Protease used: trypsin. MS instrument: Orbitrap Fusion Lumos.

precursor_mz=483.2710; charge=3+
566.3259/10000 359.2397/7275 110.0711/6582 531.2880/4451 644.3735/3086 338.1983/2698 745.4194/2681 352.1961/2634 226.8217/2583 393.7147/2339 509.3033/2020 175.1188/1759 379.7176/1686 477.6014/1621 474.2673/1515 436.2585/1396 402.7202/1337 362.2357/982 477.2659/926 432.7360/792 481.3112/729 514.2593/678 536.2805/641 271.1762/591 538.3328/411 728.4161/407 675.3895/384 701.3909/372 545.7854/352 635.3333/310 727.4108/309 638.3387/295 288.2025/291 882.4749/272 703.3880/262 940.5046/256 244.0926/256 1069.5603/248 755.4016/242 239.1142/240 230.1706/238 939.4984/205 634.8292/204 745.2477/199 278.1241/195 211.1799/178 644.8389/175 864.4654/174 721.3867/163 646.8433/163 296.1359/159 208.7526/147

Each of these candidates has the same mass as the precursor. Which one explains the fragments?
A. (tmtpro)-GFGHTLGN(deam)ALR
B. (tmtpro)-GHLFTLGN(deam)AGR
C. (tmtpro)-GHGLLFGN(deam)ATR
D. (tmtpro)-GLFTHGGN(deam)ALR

Which one? A, (tmtpro)-GFGHTLGN(deam)ALR. Matched fragment ions of the b and y series: 15 for A, 2 for B, 2 for C and 6 for D.

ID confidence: 99%
Peak assignments: y1 at 175.1188, y2 at 288.2025, y3 at 359.2397, y4 at 474.2673, y5 at 531.2880, y6 at 644.3735, y7 at 745.4194, y8 at 882.4749, y9 at 939.4984, b1 at 362.2357, b2 at 509.3033, b3 at 566.3259, b4 at 703.3880, b4^2 at 352.1961, b5^2 at 402.7202, y2-NH3 at 271.1762, y5-NH3 at 514.2593, y7-H2O at 727.4108, y8-H2O at 864.4654, y8-H2O^2 at 432.7360, b5-H2O^2 at 393.7147, b8-H2O^2 at 536.2805, a2 at 481.3112, a3 at 538.3328, a4 at 675.3895, prec-H2O^3 at 477.2659, internal HT at 239.1142, internal GN(deam)A at 244.0926, internal GHT-H2O at 278.1241, internal GHT at 296.1359, imm(H) at 110.0711